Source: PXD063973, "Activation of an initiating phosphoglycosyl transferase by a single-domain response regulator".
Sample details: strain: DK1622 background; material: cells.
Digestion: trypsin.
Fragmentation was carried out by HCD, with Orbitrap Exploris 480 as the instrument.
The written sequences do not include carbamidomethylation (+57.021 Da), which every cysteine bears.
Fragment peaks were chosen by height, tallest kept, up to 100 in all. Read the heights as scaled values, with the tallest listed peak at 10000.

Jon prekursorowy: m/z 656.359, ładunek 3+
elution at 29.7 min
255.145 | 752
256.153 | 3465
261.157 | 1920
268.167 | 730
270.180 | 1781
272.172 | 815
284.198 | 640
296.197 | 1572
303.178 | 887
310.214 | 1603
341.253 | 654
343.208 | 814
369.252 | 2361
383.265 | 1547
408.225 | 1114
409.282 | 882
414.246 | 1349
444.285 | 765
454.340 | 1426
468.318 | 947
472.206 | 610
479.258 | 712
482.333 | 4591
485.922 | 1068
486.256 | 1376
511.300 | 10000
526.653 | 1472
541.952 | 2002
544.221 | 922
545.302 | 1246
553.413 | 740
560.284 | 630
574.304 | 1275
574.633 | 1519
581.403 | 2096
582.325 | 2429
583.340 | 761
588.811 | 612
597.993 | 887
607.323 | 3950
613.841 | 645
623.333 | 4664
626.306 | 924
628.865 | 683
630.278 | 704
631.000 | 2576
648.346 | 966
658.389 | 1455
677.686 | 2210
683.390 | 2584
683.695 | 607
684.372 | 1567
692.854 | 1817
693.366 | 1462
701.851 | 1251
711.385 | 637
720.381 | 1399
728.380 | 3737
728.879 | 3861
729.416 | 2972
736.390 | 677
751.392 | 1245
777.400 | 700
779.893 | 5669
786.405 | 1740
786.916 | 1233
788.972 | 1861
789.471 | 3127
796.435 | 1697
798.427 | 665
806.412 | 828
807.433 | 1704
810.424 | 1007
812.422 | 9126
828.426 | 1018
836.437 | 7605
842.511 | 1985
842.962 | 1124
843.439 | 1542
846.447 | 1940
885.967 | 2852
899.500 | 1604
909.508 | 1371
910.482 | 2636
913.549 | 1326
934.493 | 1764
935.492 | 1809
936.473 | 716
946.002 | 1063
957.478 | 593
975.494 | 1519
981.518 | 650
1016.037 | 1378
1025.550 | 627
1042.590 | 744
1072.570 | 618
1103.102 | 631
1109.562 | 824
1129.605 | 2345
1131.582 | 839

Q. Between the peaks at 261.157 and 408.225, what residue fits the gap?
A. The gap is 147.068, which matches phenylalanine (F), residue mass 147.068.

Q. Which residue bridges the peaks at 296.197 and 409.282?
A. A difference of 113.085 is observed; it matches leucine or isoleucine (L/I), residue mass 113.084.

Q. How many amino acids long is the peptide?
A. Number of residues: 20.

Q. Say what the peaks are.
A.
| m/z | ion |
|---|---|
| 261.16 | y3 |
| 270.18 | internal-VLG |
| 296.20 | b3 |
| 310.21 | internal-PVL |
| 369.25 | internal-VLGV |
| 408.23 | y4 |
| 409.28 | b4 |
| 479.26 | y5 |
| 607.32 | y7 |
| 623.33 | y19+++ |
| 692.85 | y14-H2O++ |
| 701.85 | y14++ |
| 736.39 | b15-NH3++ |
| 751.39 | y15++ |
| 779.89 | y16++ |
| 807.43 | y9 |
| 836.44 | y17++ |
| 885.97 | y18++ |
| 934.49 | y19++ |
| 935.49 | y10 |
| 1072.57 | y11 |

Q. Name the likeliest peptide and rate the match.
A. VPVLGVCLGHQSIGAAFGGK - 99%
Probable second peptide in the scan: RGQGPETTIVHHAAPAPVAASVGVEYTAPAAPR [z=5] - y2 272.17, y3 343.21, y4 414.25, y5 511.30, y8 846.45, y9 975.49, y11 1131.58